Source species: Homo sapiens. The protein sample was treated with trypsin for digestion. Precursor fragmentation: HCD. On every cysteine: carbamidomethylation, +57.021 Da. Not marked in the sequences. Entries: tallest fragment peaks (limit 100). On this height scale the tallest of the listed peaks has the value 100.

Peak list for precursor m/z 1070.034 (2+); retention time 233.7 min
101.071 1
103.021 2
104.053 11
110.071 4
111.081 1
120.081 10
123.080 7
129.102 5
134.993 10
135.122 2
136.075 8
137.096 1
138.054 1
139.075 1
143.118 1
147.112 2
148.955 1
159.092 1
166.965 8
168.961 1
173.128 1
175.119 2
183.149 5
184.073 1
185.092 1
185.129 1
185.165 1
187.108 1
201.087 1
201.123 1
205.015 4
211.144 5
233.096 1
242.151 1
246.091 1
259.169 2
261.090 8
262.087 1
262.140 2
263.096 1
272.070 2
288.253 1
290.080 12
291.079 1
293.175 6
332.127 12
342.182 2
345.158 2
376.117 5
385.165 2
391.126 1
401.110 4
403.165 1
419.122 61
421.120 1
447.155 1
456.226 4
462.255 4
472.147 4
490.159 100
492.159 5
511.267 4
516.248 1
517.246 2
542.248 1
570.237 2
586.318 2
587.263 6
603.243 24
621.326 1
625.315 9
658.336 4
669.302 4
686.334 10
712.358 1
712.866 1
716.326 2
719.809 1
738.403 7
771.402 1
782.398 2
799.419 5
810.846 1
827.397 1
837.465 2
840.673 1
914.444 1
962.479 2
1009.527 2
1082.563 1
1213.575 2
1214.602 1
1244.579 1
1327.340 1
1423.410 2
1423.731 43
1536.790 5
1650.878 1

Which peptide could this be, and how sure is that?
(+43.01)-DMEALLPLMNMVIYSIDK
Posterior probability: 99%

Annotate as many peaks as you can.
147.11 (y1) | 262.14 (y2) | 462.26 (y4) | 625.32 (y5) | 738.40 (y6) | 837.47 (y7) | 1082.56 (y9) | 1423.73 (y12) | 290.08 (b2) | 419.12 (b3) | 490.16 (b4) | 603.24 (b5) | 716.33 (b6) | 129.10 (y1-H2O) | 272.07 (b2-H2O) | 401.11 (b3-H2O) | 472.15 (b4-H2O) | 262.09 (a2) | 391.13 (a3) | 173.13 (internal SI-CO) | 183.15 (internal LP-CO) | 185.13 (internal AL) | 201.09 (internal EA) | 201.12 (internal SI) | 211.14 (internal LP) | 233.10 (internal ME-CO) | 246.09 (internal MN) | 261.09 (internal ME) | 332.13 (internal MEA) | 342.18 (internal PLM) | 345.16 (internal NMV) | 456.23 (internal PLMN) | 587.26 (internal PLMNM) | 686.33 (internal PLMNMV) | 104.05 (immonium M) | 136.08 (immonium Y)

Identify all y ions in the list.
y1, y2, y4, y5, y6, y7, y9 and y12.

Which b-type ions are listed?
b2, b3, b4, b5 and b6.

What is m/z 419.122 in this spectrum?
The identity of the m/z 419.122 peak is b3: the first 3 residues (DME), charge 1+.